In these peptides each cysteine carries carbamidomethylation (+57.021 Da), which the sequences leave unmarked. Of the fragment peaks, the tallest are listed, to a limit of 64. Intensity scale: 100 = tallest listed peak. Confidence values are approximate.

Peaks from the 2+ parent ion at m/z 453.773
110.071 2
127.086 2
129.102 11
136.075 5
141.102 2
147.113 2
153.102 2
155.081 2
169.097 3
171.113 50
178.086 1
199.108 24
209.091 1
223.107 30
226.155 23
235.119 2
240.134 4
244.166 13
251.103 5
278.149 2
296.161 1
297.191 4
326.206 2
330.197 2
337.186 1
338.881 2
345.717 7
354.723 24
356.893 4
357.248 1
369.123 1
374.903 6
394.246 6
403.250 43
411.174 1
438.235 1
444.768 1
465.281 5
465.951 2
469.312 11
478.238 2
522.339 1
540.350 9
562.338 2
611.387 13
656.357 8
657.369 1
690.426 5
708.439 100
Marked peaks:
y1	147.113
y2	244.166
y4	469.312
y5	540.350
y6	611.387
y7	708.439
y7++	354.723
y8++	403.250
b2	199.108
b3	296.161
b5	438.235
y1-H2O	129.102
y2-H2O	226.155
b3-H2O	278.149
a2	171.113
precursor-H2O++	444.768
internal-PA-CO	141.102
internal-PA	169.097
internal-PAA	240.134
internal-APK	297.191
internal-PPAA	337.186
internal-APKP	394.246
internal-PAAPK	465.281
internal-PPAAPK	562.338
Rank 1: TPPAAPKPK
Posterior probability: 99%
Organism: Homo sapiens
Neutral mass: 905.531 Da

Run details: Sample: Homo sapiens. The experiment used HCD for fragmentation.